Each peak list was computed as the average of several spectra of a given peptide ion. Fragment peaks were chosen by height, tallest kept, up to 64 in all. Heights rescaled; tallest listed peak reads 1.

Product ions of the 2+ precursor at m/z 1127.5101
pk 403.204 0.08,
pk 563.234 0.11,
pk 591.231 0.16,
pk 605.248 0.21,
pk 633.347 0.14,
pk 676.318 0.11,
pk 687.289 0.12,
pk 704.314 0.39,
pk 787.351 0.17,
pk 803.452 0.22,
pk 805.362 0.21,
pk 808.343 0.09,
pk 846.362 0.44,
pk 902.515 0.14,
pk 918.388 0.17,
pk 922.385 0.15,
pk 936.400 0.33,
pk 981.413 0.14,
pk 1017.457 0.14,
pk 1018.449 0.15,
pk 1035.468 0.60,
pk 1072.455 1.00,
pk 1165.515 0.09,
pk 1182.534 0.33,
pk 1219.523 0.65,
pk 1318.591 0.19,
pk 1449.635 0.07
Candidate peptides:
* INDFDVTMVFPEPWC(+57.02)MPR	near certain, 99%
Molecular formula: C102H148N24O28S3
Cleavages seen: 9 of 17
Interpreted peaks:
* 403.20 = y3
* 563.23 = y4
* 605.25 = b5
* 676.32 = a6
* 687.29 = b6-NH3
* 704.31 = b6
* 787.35 = b7-H2O
* 805.36 = b7
* 846.36 = y6
* 918.39 = b8-H2O
* 936.40 = b8
* 1017.46 = b9-H2O
* 1018.45 = b9-NH3
* 1035.47 = b9
* 1072.46 = y8
* 1165.52 = b10-NH3
* 1182.53 = b10
* 1219.52 = y9
* 1318.59 = y10
* 1449.64 = y11

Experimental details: Sample: Zea mays. Precursors were fragmented using CID.